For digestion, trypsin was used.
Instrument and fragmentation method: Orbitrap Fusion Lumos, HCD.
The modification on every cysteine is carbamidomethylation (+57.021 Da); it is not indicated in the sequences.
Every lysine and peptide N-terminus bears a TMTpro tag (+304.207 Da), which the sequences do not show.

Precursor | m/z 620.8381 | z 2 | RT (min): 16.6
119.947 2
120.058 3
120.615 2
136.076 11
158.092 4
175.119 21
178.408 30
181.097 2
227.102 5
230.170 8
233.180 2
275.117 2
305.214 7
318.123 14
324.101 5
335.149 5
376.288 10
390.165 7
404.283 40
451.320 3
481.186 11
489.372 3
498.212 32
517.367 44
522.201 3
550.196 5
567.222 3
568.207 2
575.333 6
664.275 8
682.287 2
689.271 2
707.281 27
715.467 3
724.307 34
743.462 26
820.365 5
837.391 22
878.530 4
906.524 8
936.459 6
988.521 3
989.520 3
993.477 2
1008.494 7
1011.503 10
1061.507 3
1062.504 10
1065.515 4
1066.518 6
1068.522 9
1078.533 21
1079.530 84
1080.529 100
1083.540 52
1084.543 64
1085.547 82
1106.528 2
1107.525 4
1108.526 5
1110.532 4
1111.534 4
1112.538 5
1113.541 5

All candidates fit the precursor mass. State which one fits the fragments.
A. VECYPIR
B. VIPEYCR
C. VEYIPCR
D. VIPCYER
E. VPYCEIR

Which one? B, VIPEYCR. The b and y ion matches total 3 for A, 9 for B, 5 for C, 5 for D and 3 for E.

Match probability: 0.99
Peaks accounted for:
| m/z | ion |
|---|---|
| 517.367 | b2 |
| 404.283 | b1 |
| 724.307 | y5 |
| 498.212 | y3 |
| 707.281 | y5-NH3 |
| 743.462 | b4 |
| 837.391 | y6 |
| 175.119 | y1 |
| 318.123 | y2-NH3 |
| 481.186 | y3-NH3 |
| 136.076 | imm. Y |
| 376.288 | a1 |
| 906.524 | b5 |
| 390.165 | int PEY |
| 305.214 | cleaved tag |
| 820.365 | y6-NH3 |
| 550.196 | int PEYC |
| 335.149 | y2 |
| 878.530 | a5 |
| 158.092 | y1-NH3 |
| 715.467 | a4 |
| 489.372 | a2 |